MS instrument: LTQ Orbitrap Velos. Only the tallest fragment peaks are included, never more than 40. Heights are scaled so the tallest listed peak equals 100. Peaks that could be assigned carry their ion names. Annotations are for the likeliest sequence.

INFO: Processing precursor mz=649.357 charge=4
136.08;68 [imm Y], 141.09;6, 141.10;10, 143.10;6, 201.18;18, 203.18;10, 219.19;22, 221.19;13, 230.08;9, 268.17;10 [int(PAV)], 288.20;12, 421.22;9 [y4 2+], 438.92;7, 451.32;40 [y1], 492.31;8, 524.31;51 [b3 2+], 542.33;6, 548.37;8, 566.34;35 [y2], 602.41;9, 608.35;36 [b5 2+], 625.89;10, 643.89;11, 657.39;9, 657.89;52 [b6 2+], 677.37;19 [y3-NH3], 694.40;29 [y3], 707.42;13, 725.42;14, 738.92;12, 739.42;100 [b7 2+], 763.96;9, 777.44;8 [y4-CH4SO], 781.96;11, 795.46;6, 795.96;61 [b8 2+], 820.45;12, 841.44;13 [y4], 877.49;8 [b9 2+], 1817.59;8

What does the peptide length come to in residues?
13 residues long.

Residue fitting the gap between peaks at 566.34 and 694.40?
The spacing of 128.06 matches glutamine (Q), whose residue mass is 128.06.

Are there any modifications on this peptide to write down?
Yes, report an iTRAQ 8-plex tag on the N-terminus, oxidation on M1, an iTRAQ 8-plex tag on K3, oxidation on M10 and an iTRAQ 8-plex tag on K13.

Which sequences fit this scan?
  [iTRAQ8plex]-M[Oxidation]YK[iTRAQ8plex]PAVYLYM[Oxidation]QDK[iTRAQ8plex] (0.99)

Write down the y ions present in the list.
y1, y2, y3 and y4.

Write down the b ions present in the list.
b3, b5, b6, b7, b8 and b9.